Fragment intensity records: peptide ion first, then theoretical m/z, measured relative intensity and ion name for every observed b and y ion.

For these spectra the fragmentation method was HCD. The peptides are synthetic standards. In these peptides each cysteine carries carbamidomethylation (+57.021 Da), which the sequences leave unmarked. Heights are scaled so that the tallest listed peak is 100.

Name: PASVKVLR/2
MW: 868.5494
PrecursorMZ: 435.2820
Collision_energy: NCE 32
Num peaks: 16
169.097 33 b2
175.119 30 y1
256.129 20 b3
258.187 4 y4^2
288.203 7 y2
307.721 3 y5^2
351.237 18 y6^2
355.198 3 b4
386.756 31 y7^2
387.271 26 y3
483.293 1 b5
515.366 52 y4
614.435 23 y5
695.445 2 b7
701.467 100 y6
772.504 78 y7

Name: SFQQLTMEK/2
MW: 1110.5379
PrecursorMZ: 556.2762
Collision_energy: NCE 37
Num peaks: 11
147.113 76 y1
235.108 44 b2
276.155 53 y2
363.166 11 b3
407.196 71 y3
491.225 6 b4
508.244 100 y4
604.309 5 b5
621.328 60 y5
749.386 34 y6
877.445 29 y7

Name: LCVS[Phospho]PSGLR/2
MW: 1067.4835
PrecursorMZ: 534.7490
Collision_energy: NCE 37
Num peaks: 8
175.119 34 y1
274.122 51 b2
288.203 4 y2
345.224 14 y3
432.257 14 y4
529.309 100 y5
696.308 10 y6
795.376 7 y7

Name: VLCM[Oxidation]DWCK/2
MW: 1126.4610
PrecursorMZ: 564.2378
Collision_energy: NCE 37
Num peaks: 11
147.113 32 y1
213.160 32 b2
307.143 100 y2
373.190 9 b3
458.162 17 y6^2
493.223 72 y3
514.704 3 y7^2
608.250 54 y4
755.285 32 y5
915.316 59 y6
1028.400 12 y7